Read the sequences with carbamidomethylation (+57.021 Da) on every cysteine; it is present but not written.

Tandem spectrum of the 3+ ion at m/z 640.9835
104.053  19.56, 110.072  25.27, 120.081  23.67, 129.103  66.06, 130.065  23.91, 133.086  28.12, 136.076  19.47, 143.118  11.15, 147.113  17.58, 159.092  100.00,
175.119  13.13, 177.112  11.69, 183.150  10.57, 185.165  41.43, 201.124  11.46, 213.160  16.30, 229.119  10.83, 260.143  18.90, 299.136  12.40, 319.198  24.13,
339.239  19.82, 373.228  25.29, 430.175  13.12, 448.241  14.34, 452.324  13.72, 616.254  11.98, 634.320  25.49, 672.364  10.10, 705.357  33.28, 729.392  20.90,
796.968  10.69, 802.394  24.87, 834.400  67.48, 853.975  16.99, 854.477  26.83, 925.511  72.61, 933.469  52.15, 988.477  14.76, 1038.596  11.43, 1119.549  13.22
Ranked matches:
#1 MKIPSNMWVEAWETAK, secure, 99%
Modified residues: none | Formula: C87H133N21O24S2 | Error: +0.7 ppm | Matched intensity: 59% | Organism: Homo sapiens | Residues whose order the peaks leave open: M1-K2, P4-M7, T14-A15
Explained peaks: immonium M (104.053); y1-H2O (129.103); y1 (147.113); immonium W (159.092); y2-NH3 (201.124); VE internal (229.119); b2 (260.143); PSN internal (299.136); y3 (319.198); KIP internal (339.239); b3 (373.228); PSNM internal (430.175); y4 (448.241); PSNMW internal (616.254); y5 (634.320); y6 (705.357); b7 (802.394); y7 (834.400); y8 (933.469); b8 (988.477); y9 (1119.549)

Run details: Species sampled: Homo sapiens. Experimental condition: material: kidney tissue; method: LC-MS/MS, Q Exactive HF. Protein digestion was performed with trypsin. Fragmented by HCD.